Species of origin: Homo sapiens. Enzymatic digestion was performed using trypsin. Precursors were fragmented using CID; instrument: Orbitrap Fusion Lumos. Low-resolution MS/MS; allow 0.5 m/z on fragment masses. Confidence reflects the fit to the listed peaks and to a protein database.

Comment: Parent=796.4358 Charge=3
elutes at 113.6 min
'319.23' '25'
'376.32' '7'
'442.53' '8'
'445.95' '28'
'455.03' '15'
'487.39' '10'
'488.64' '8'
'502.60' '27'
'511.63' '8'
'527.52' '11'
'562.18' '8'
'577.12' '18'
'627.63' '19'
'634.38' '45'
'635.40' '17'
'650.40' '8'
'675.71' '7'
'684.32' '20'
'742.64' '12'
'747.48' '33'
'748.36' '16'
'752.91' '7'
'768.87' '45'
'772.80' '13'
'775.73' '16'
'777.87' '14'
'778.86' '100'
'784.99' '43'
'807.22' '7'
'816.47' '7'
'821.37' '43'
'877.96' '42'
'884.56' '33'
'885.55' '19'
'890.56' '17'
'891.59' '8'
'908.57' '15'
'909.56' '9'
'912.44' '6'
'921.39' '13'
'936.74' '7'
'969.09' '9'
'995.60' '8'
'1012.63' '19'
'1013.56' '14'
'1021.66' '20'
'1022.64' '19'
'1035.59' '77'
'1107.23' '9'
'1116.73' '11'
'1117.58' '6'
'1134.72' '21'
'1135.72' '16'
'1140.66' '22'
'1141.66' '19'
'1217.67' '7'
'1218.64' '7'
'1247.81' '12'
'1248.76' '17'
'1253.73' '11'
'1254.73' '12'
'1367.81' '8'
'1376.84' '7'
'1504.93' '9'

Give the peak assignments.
{"y6": 634.38, "b13 2+ or b6": 821.37, "b14 2+": 877.96, "y7": 747.48, "y8": 884.56, "y3": 319.23, "y10": 1140.66, "b9": 1134.72, "y12 2+": 684.32, "b8": 1021.66, "y10 iso1": 1141.66, "y9": 1012.63, "y11 2+": 627.63, "y8 iso1": 885.55, "y6 iso1": 635.40, "b7-H2O": 890.56, "b9 iso1": 1135.72, "y7 iso1": 748.36, "b7": 908.57, "b7 2+": 455.03, "y9 iso1": 1013.56, "b15 2+": 921.39, "b10": 1247.81, "y11": 1253.73, "b9-H2O": 1116.73, "b3": 487.39, "b19 2+": 1107.23, "b7 iso1": 909.56, "b7-H2O iso1": 891.59, "b4": 650.40, "y9-NH3": 995.60, "b9-H2O iso1": 1117.58}

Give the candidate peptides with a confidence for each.
1) (tmt)-ASVYGNSILIQQHISIDGSR, 0.99

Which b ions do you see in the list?
b3, b4, b7, b8, b9, b10, b14, b15 and b19.

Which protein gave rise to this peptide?
Structural maintenance of chromosomes protein 6 (SMC6, Q96SB8), residues 133 to 152.

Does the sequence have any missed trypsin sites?
There are none.

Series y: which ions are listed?
y3, y6, y7, y8, y9, y10, y11 and y12.